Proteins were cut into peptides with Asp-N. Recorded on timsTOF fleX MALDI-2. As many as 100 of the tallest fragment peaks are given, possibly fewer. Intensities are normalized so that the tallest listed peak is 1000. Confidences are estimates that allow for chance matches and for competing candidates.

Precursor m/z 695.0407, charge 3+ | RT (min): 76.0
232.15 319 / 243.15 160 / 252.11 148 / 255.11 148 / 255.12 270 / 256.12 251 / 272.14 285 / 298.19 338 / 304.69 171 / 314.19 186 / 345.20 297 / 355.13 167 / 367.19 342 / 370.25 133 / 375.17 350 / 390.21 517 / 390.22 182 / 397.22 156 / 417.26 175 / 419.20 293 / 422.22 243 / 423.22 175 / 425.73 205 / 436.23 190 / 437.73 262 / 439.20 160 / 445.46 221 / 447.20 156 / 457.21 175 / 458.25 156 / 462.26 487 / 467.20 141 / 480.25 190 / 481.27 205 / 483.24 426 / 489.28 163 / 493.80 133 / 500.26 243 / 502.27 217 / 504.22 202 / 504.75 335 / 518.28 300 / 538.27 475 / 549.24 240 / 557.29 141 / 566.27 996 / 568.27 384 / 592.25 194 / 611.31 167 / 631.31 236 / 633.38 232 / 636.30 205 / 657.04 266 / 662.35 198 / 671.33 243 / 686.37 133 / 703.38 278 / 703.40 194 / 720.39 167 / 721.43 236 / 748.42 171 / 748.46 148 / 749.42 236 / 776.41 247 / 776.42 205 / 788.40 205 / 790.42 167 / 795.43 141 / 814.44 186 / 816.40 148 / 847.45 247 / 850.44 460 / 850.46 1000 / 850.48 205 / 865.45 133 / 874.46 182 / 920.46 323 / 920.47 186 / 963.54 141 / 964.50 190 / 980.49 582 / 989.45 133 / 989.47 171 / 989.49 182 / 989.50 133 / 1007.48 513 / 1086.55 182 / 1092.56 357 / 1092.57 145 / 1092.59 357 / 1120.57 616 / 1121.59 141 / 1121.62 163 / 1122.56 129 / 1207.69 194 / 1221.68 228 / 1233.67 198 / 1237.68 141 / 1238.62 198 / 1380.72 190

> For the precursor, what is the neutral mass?
Multiplying (m/z − 1.00728) by 3 gives a neutral mass of 2082.100 Da.

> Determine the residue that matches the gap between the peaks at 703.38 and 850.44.
The residue matching the gap of 147.06 is phenylalanine (F), residue mass 147.07.

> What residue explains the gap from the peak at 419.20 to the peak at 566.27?
The gap comes to 147.07. The residue that fits is phenylalanine (F), residue mass 147.07.

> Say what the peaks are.
390.21 -> y4+, 518.28 -> y5+, 703.38 -> y7+, 850.44 -> y8+, 425.73 -> y8++, 963.54 -> y9+, 419.20 -> b3+, 566.27 -> b4+, 776.41 -> b6+, 920.47 -> b8+, 1007.48 -> b9+, 1120.57 -> b10+, 1233.67 -> b11+, 1380.72 -> b12+, 847.45 -> b15++, 500.26 -> y5-H2O+, 686.37 -> y7-NH3+, 255.11 -> b2-NH3+, 549.24 -> b4-NH3+, 423.22 -> b7-H2O++, 989.49 -> b9-H2O+, 538.27 -> a4+, 748.42 -> a6+, 1092.59 -> a10+

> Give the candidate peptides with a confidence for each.
1. DRFFPLSGSLIFGKQGTGR, probability 99%

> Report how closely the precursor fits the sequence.
Calculated m/z: 695.0410; error: -0.4 ppm.

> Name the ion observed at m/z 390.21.
At m/z 390.21: y4+, corresponding to the last 4 residues (GTGR), charge 1+.